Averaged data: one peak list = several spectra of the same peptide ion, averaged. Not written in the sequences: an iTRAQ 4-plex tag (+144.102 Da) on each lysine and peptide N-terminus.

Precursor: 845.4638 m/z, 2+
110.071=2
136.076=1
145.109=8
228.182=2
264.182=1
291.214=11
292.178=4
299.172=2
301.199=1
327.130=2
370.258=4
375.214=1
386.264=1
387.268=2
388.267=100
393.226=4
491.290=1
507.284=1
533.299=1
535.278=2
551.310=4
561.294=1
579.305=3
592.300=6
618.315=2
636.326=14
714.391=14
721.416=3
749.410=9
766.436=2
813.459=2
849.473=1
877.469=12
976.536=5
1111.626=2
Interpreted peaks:
mz,ion
291.214,y1+ +K
388.267,y2+ +P
714.391,y5+ +PND
813.459,y6+ +V
1111.626,y9+ +GIQ
292.178,b1+ +F
393.226,b2+ +T
579.305,b3+ +W
636.326,b4+ +G
749.410,b5+ +I
877.469,b6+ +Q
976.536,b7+ +V
370.258,y2-H2O+
375.214,b2-H2O+
561.294,b3-H2O+
618.315,b4-H2O+
264.182,a1+
551.310,a3+
721.416,a5+
849.473,a6+
299.172,int GIQ
327.130,int PND
145.109,tag ion
Top hit: FTWGIQVPNDPK
Confidence: high
Modifications: only the fixed ones | Chemical formula: C74[13C]6H120N18[15N]2O20 | Share of listed intensity explained: 90%

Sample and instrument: The sample derives from Plasmodium falciparum. Fragmentation: HCD.